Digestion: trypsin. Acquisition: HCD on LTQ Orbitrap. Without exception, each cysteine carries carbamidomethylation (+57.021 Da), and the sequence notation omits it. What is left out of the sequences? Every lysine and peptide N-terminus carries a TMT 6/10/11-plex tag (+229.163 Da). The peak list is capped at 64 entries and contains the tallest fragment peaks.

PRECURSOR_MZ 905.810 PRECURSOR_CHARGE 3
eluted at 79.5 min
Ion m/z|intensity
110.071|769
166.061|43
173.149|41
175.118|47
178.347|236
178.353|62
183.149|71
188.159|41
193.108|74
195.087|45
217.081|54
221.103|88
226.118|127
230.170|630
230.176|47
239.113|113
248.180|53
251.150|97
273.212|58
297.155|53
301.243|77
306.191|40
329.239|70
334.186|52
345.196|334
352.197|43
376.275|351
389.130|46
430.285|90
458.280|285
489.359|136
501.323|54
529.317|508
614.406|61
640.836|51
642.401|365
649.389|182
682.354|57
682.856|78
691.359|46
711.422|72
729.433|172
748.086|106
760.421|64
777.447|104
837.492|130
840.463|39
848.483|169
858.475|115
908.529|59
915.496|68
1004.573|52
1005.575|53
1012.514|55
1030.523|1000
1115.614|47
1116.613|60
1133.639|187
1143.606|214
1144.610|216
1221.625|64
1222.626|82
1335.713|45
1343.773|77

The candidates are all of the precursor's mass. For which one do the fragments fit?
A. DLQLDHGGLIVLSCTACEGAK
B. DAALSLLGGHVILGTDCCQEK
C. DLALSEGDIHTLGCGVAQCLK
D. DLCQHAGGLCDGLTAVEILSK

The peptide is DLALSEGDIHTLGCGVAQCLK (C).

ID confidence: 0.99
Marked peaks: 1030.523 = b8+ | 110.071 = Imm-H | 230.170 = whole tag | 529.317 = b3+ | 642.401 = b4+ | 376.275 = y1+ | 345.196 = b1+ | 458.280 = b2+ | 1144.610 = b9+ iso1 | 1143.606 = b9+ | 649.389 = y3+ | 729.433 = b5+ | 848.483 = y5+ | 489.359 = y2+ | 858.475 = b6+ | 239.113 = HT internal | 777.447 = y4+ | 251.150 = IH internal | 430.285 = a2+ | 221.103 = HT-H2O internal | 1222.626 = y9+ iso1 | 682.856 = b11-H2O++ iso1 | 711.422 = b5-H2O+ | 915.496 = b7+ | 760.421 = y4-NH3+ | 1221.625 = y9+ | 614.406 = a4+ | 1116.613 = a9+ iso1 | 682.354 = b11-H2O++ | 1012.514 = b8-H2O+ | 217.081 = SE internal | 501.323 = a3+ | 1005.575 = y7+ iso1 | 1004.573 = y7+ | 334.186 = IHT-H2O internal | 640.836 = b10++ | 1115.614 = a9+ | 389.130 = SEGD internal | 691.359 = b11++ | 352.197 = IHT internal | 840.463 = b6-H2O+